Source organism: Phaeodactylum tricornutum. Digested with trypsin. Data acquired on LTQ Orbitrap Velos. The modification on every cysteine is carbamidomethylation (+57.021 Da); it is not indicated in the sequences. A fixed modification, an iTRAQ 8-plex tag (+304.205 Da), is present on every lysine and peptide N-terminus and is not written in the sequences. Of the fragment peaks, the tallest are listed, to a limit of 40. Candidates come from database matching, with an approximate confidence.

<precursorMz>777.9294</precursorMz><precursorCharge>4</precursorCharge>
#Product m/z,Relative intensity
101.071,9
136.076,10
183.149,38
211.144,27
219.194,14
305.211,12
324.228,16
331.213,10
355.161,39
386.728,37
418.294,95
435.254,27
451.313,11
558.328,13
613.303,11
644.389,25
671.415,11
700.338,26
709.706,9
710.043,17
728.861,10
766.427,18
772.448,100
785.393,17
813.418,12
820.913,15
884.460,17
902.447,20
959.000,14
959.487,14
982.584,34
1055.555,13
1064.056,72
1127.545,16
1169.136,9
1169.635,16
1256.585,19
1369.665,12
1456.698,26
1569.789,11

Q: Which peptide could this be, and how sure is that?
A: LPEQPLPLLYALSLENEALSTAHER 99%

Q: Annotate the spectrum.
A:
101.071 → immonium Q
136.076 → immonium Y
183.149 → internal PL-CO
211.144 → internal PL
305.211 → cleaved tag
324.228 → internal LPL
355.161 → internal PEQ
418.294 → b1
558.328 → internal PLLYA
613.303 → y5
644.389 → b3
671.415 → internal PLLYAL
700.338 → y6
709.706 → y19+++
710.043 → y19+++ iso1
728.861 → y13++
772.448 → b4
785.393 → y14++
813.418 → y7
820.913 → y15++
884.460 → y8
902.447 → y16++
982.584 → b6
1055.555 → y19-NH3++
1064.056 → y19++
1127.545 → y10
1169.136 → y21++
1169.635 → y21++ iso1
1256.585 → y11
1369.665 → y12
1456.698 → y13
1569.789 → y14

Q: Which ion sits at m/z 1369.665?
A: The ion at m/z 1369.665 is y12, corresponding to the last 12 residues (LENEALSTAHER), charge 1+.

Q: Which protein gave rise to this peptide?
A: DNA polymerase delta subunit 3 (PHATR_46719, B5Y3K4), residues 165 to 189.